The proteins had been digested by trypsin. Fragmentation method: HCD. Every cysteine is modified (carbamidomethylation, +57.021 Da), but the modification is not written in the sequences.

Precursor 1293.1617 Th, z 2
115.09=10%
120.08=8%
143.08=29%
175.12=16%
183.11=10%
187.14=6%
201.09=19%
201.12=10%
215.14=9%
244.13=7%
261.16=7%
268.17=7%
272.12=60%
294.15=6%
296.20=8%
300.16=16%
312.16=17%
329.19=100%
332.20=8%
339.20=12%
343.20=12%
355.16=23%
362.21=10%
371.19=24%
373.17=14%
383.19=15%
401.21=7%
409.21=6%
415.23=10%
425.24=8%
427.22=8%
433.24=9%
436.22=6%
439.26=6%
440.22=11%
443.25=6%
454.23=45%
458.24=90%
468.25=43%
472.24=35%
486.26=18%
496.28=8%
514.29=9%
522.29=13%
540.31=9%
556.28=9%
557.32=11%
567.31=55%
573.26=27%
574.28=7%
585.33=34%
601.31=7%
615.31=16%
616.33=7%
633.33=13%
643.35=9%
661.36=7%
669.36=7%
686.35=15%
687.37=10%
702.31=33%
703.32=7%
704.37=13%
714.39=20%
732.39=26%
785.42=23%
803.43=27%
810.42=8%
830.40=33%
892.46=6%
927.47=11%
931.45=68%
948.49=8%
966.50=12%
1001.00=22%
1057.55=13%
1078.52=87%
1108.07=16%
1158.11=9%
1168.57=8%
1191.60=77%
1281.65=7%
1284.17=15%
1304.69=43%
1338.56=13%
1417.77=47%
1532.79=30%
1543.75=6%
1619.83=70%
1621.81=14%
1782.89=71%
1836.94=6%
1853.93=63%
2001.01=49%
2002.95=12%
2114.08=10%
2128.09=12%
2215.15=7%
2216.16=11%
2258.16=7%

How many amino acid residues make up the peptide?
Peptide length = 23 residues.

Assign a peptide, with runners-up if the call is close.
AAEVTLFAYSDLLLFTKEDEPGR
Chance of being right: 0.99

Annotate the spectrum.
175.12 [y1], 329.19 [y3], 458.24 [y4], 573.26 [y5], 702.31 [y6], 830.40 [y7], 931.45 [y8], 1078.52 [y9], 1191.60 [y10], 1304.69 [y11], 1417.77 [y12], 1532.79 [y13], 1619.83 [y14], 810.42 [y14++], 1782.89 [y15], 1853.93 [y16], 927.47 [y16++], 2001.01 [y17], 1001.00 [y17++], 2114.08 [y18], 1057.55 [y18++], 2215.15 [y19], 1108.07 [y19++], 143.08 [b2], 272.12 [b3], 371.19 [b4], 472.24 [b5], 585.33 [b6], 732.39 [b7], 803.43 [b8], 966.50 [b9], 1281.65 [b12], 2128.09 [b19], 440.22 [y4-H2O], 454.23 [b5-H2O], 567.31 [b6-H2O], 714.39 [b7-H2O], 785.42 [b8-H2O], 948.49 [b9-H2O], 115.09 [a2], 244.13 [a3], 343.20 [a4], 1284.17 [p-H2O++], 183.11 [internal VT-H2O], 187.14 [internal TL-CO], 201.09 [internal AE], 201.12 [internal VT], 215.14 [internal TL], 261.16 [internal LF], 300.16 [internal AEV], 332.20 [internal LFA], 355.16 [internal KED-H2O], 362.21 [internal TLF], 373.17 [internal KED], 433.24 [internal TLFA], 443.25 [internal EVTL], 120.08 [imm F], 2216.16 [y19 isotope]

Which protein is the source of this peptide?
Regulator of G-protein signaling 3 (RGS3, P49796), residues 584 to 606.